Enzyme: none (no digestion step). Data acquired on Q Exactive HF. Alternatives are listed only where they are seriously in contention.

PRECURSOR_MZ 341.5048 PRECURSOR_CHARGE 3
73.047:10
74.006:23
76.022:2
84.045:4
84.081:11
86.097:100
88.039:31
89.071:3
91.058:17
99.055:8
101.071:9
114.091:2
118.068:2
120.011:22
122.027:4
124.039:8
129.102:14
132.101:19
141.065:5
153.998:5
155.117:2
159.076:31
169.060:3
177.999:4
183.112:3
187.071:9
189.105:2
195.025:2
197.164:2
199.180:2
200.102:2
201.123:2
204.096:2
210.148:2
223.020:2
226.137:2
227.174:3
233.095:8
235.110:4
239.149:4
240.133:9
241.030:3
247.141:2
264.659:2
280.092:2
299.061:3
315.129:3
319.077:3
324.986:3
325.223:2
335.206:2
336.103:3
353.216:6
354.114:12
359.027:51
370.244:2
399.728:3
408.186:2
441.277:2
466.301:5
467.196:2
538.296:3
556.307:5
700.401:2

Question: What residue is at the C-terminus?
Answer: Cysteine, written C.

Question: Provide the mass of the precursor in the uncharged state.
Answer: With 1.00728 as the proton mass, (m/z − 1.00728) × 3 = 1021.493 Da.

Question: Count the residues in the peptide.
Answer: Peptide length = 9 residues.

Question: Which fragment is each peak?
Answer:
84.045  immonium Q-17
86.097  immonium L/I
101.071  immonium Q
122.027  y1
183.112  b2-18
201.123  b2
336.103  y3-18
354.114  y3
467.196  y4
538.296  b5-18
556.307  b5

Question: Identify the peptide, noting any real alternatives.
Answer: SINQLITMC
Assignment confidence: fairly confident
Other contenders: n/a

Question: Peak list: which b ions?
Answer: b2 and b5.

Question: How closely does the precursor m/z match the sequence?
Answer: The error is -1.0 ppm, given a calculated m/z of 341.5052.

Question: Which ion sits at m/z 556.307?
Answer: The identity of the m/z 556.307 peak is b5: the first 5 residues (SINQL), charge 1+.